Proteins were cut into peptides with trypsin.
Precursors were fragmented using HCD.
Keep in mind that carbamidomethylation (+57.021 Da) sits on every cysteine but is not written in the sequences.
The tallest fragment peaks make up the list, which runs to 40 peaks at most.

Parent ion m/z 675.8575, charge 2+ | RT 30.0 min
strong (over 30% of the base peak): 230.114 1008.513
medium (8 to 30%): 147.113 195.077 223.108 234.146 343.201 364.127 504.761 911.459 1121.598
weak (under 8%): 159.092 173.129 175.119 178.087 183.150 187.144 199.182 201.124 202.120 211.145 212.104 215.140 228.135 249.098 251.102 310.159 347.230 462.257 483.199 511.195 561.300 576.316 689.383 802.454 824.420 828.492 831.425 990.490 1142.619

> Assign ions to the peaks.
175.119,y1
576.316,y5
824.420,y7
911.459,y8
1008.513,y9
504.761,y9(2+)
1121.598,y10
561.300,y10(2+)
230.114,b2
343.201,b3
212.104,b2-H2O
202.120,a2
173.129,int SL-CO
183.150,int LP-CO
201.124,int SL
211.145,int LP

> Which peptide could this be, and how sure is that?
TQLPSFTSLSNR
Conf.: 99%
Alternative assignments: none in contention

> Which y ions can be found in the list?
y1, y5, y7, y8, y9 and y10.

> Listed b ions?
b2 and b3.

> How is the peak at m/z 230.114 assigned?
What appears at m/z 230.114 is b2, namely the first 2 residues (TQ), charge 1+.

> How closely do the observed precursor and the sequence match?
Calculated m/z: 675.8542; error: +4.8 ppm.